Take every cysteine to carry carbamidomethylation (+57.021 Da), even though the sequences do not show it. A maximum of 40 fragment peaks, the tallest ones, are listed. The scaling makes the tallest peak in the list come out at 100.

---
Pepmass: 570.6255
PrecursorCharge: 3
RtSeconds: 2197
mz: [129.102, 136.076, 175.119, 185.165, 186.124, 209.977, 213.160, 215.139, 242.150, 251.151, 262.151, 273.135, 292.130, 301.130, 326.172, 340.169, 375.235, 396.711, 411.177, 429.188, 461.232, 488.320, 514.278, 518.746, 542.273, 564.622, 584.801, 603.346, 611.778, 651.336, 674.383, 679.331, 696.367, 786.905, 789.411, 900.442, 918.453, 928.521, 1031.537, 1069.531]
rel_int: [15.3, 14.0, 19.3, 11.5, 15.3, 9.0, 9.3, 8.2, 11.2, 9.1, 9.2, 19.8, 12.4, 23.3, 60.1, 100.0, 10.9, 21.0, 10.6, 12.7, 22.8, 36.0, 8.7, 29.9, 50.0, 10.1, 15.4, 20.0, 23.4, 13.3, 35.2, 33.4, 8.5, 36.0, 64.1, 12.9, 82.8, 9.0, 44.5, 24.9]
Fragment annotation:
y1 +R	175.119
y2 +S	262.151
y3 +I	375.235
y4 +L	488.320
y5 +D	603.346
y6 +A	674.383
y7 +D	789.411
y8 +E	918.453
y9 +L	1031.537
y10(2+) +H	584.801
y13(2+) +YQL	786.905
b2 +HY	301.130
b3 +Q	429.188
b4 +L	542.273
b5 +H	679.331
b5(2+)	340.169
b6(2+) +L	396.711
b7(2+) +E	461.232
b8(2+) +D	518.746
b10(2+) +AD	611.778
y8-H2O	900.442
y12-H2O(2+)	696.367
b3-H2O	411.177
a2	273.135
a4	514.278
a5	651.336
prec-H2O(3+)	564.622
internal QL	242.150
internal LH	251.151
internal YQ	292.130
immonium Y	136.076
Assignment: HYQLHLEDADLISR 99%
Modifications: none
Chemical formula: C75H116N22O24
Calculated monoisotopic mass: 1708.8533 Da
Matched intensity: 83%
Bonds covered: 13 of 13
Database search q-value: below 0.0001
Protein match: Hydrogenase maturation protease (hoxW, Q79IP0)
Location: 57-70
Species: Cupriavidus necator
Neutral mass: 1708.855 Da
Residues the ladder does not order: none

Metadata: The origin of the sample is Cupriavidus necator H16. The sample: strain: H16 (DSM 428); genome: GCA_000009285.2; material: whole cells; setting: chemostat steady state; medium: minimal medium, ammonium limitation (fructose carbon source); dilution rate: 0.25 per hour. Digestion enzyme: trypsin. Run on Q Exactive HF, fragmented with HCD.